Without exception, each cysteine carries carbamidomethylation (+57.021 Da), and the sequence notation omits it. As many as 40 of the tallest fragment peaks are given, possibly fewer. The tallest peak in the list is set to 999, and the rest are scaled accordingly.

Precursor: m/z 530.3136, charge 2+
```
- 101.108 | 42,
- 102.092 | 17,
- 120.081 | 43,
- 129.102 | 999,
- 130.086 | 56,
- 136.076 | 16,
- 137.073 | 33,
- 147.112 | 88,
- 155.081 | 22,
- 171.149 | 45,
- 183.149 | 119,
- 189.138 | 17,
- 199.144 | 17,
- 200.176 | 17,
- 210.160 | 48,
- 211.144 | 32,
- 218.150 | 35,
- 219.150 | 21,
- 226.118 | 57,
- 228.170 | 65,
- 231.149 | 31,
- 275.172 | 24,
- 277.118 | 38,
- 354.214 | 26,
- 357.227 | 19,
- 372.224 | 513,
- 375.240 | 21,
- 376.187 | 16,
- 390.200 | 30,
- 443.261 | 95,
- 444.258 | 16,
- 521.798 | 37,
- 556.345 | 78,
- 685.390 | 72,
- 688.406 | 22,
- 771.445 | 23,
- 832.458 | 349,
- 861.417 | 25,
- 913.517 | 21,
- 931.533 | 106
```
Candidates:
- KVFEIAPGAK (confidence 99%)
Chemical formula: C50H82N12O13
Calculated mass: 1058.6124 Da
Matched intensity: 89%
Observed mass: 1058.613 Da
Stretches of unproven order: none
Peak identities: 101.108 is a1; 120.081 is immonium F; 129.102 is y1-H2O; 130.086 is y1-NH3; 147.112 is y1; 155.081 is int(PG); 200.176 is a2; 210.160 is b2-H2O; 211.144 is b2-NH3; 218.150 is y2; 226.118 is int(APG); 228.170 is b2; 275.172 is y3; 277.118 is int(FE); 354.214 is y4-H2O; 357.227 is b3-H2O; 372.224 is y4; 375.240 is b3; 376.187 is int(VFE); 390.200 is int(FEI); 443.261 is y5; 521.798 is prec-NH3(2+); 556.345 is y6; 685.390 is y7; 688.406 is b6; 832.458 is y8; 913.517 is b9; 931.533 is y9

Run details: The specimen is from Physcomitrium patens. The study asks how loss of the plastid/mitochondrial glutathione reductase GR1 affects the moss proteome and redox balance. Wild-type background (redox sensor line) and gr1 knockout protonema were metabolically labelled with 15N and mixed, under low light or after 1 h of high light, with one label swap per light condition. Proteins were proteolysed with trypsin. Spectra were recorded on Q Exactive using HCD fragmentation.